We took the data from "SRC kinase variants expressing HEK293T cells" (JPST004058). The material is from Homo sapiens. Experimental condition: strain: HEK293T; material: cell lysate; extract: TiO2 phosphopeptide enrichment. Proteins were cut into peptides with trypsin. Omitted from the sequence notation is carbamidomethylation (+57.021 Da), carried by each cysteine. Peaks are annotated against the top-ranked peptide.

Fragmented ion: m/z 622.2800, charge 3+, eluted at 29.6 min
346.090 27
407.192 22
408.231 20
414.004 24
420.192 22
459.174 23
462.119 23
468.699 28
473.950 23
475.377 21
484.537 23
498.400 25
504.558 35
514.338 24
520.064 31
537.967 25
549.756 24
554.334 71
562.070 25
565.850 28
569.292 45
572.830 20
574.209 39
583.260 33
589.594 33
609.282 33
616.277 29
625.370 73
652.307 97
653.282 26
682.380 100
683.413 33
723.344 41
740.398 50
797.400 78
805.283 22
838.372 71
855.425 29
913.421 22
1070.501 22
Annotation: int DDD at 346.090, int LDDD at 459.174, y6-H3PO4 at 554.334, b5 at 569.292, p-H2O^3 at 616.277, y7-H3PO4 at 625.370, y6 at 652.307, b6 at 682.380, y7 at 723.344, y8-H3PO4 at 740.398, b7 at 797.400, y8 at 838.372, y9-H3PO4 at 855.425
Ranking: {"KPEDVLDDDDAGS(ph)APLK": "good, 90%"}
Modifications: phosphorylation on S13
Chemical formula: C75H122N19O34P
Theoretical neutral mass: 1863.8139 Da
Backbone bonds with an ion: 6 of 16
Protein match: Basigin (BSG, P35613)
Residues: 350-366
Protein's organism: Homo sapiens
Observed mass: 1863.818 Da
Residues whose order the peaks leave open: K1-V5, G12-K17